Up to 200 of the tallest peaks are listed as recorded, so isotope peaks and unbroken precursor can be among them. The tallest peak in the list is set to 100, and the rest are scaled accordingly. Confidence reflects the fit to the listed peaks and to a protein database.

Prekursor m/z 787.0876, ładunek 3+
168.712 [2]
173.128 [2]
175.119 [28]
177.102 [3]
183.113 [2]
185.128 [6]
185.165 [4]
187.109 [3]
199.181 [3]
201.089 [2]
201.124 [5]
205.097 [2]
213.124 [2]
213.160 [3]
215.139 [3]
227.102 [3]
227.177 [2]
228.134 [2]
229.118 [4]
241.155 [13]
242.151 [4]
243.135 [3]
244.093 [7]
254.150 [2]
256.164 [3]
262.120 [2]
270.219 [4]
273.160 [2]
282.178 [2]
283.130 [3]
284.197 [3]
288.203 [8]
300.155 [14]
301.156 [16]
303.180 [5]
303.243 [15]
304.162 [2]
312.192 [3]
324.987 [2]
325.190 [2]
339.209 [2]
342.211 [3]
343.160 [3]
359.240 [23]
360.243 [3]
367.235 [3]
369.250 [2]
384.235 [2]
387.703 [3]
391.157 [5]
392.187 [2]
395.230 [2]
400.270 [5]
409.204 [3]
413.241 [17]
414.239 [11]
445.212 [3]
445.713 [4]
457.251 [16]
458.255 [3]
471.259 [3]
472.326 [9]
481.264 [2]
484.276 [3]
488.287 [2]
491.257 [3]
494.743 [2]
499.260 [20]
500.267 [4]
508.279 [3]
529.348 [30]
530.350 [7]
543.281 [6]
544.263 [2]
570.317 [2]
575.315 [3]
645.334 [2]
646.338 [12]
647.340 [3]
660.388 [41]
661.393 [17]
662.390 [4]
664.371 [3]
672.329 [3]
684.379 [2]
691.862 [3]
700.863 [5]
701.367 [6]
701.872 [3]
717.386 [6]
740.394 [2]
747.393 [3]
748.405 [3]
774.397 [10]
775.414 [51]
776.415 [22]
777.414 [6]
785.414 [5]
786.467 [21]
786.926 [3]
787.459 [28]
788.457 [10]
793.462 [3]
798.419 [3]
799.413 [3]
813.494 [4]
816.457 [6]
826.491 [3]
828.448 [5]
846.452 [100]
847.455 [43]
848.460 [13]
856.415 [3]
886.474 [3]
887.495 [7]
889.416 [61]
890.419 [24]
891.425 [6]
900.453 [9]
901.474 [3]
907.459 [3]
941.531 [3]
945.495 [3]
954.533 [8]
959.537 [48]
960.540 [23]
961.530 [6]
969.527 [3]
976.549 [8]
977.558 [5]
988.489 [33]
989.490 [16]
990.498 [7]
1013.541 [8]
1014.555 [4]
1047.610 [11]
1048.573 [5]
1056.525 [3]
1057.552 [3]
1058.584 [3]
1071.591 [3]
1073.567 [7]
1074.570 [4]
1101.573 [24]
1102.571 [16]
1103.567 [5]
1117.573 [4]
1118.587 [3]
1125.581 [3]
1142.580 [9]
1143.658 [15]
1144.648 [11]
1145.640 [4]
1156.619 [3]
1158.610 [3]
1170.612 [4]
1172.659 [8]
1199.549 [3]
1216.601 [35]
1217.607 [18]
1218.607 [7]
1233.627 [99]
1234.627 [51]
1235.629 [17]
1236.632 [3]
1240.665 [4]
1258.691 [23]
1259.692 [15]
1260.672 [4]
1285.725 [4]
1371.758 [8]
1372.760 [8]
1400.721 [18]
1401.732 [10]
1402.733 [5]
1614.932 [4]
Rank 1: RNLDFQDVLDK[+56.0262]LADMGIAIR
ID confidence: probable
Could also be: none
Calculated mass: 2358.2366 Da
Explained intensity: 60%
Backbone bonds with an ion: 17 of 19
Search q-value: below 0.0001
Peaks accounted for:
* 175.12 = y1
* 288.20 = y2
* 359.24 = y3
* 472.33 = y4
* 529.35 = y5
* 660.39 = y6
* 775.41 = y7
* 846.45 = y8
* 959.54 = y9
* 1143.66 = y10
* 1258.69 = y11
* 1371.76 = y12
* 384.24 = b3
* 499.26 = b4
* 646.34 = b5
* 774.40 = b6
* 387.70 = b6^2+
* 889.42 = b7
* 445.21 = b7^2+
* 988.49 = b8
* 494.74 = b8^2+
* 1101.57 = b9
* 1216.60 = b10
* 1400.72 = b11
* 700.86 = b11^2+
* 342.21 = y3-NH3
* 828.45 = y8-H2O
* 941.53 = y9-H2O
* 1240.67 = y11-H2O
* 691.86 = b11-H2O^2+
* 185.13 = LA internal
* 185.17 = VL-CO internal
* 201.12 = LD-CO internal
* 213.16 = VL internal
* 228.13 = NL internal
* 229.12 = LD internal
* 242.15 = GIA internal
* 244.09 = QD internal
* 300.16 = DK[+56.0262] internal
* 343.16 = NLD internal
* 369.25 = K[+56.0262]LA internal
* 413.24 = LDK[+56.0262] internal
* 484.28 = DK[+56.0262]LA internal
* 360.24 = y3 13C
* 500.27 = b4 13C
* 530.35 = y5 13C
* 647.34 = b5 13C
* 661.39 = y6 13C
* 662.39 = y6 13C2
* 701.37 = b11^2+ 13C
* 701.87 = b11^2+ 13C2
* 776.42 = y7 13C
* 777.41 = y7 13C2
* 847.46 = y8 13C
* 848.46 = y8 13C2
* 890.42 = b7 13C
* 891.43 = b7 13C2
* 960.54 = y9 13C
* 989.49 = b8 13C
* 990.50 = b8 13C2
* 1102.57 = b9 13C
* 1103.57 = b9 13C2
* 1217.61 = b10 13C
* 1218.61 = b10 13C2
* 1259.69 = y11 13C
* 1372.76 = y12 13C
* 1401.73 = b11 13C
* 1402.73 = b11 13C2

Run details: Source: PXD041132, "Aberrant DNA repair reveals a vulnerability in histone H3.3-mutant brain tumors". Organism(s): Homo sapiens. Sample conditions: strain: U2OS; material: cells (histone gel bands from total extract). Enzymatic digestion was performed using trypsin. Measured on Q Exactive HF (HCD).